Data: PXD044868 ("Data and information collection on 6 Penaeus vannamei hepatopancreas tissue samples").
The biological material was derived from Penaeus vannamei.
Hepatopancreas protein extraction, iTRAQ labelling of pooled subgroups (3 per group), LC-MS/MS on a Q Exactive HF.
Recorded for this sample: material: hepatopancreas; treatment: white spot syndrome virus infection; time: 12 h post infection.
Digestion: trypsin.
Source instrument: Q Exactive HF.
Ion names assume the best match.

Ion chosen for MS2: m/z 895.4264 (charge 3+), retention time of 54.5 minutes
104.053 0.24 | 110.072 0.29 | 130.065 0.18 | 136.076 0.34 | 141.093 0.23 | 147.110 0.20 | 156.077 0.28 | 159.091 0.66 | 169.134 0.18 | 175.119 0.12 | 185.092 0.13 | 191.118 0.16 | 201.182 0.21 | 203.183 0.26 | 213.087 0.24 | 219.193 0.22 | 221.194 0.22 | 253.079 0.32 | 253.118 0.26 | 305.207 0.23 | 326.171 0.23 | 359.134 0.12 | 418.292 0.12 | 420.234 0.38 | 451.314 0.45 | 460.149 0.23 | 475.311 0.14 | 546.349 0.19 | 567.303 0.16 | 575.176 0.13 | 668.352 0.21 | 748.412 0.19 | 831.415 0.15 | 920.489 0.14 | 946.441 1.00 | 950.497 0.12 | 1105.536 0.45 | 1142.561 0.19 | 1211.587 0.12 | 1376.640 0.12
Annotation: 104.053 -> immonium M, 110.072 -> immonium H, 136.076 -> immonium Y, 156.077 -> y1, 159.091 -> immonium W, 185.092 -> int(DP-CO), 213.087 -> int(DP), 326.171 -> int(PDL), 359.134 -> int(WGD), 420.234 -> b1, 567.303 -> b2, 668.352 -> b3, 831.415 -> b4, 946.441 -> b5, 950.497 -> y8, 1142.561 -> b7, 1211.587 -> b8-H2O
Call: [+304.2054]-DFTYDPVSWGDM[+15.9949]PDLINELH, 0.75; alternatively [+304.2054]-DFTYDPVSW[+15.9949]GDMPDLINELH, 0.10; alternatively something unlisted, 0.15
The doubt is over which residue is modified.
Source protein: Alpha glucosidase (glu, Q9NFY8); Neutral mass: 2683.257 Da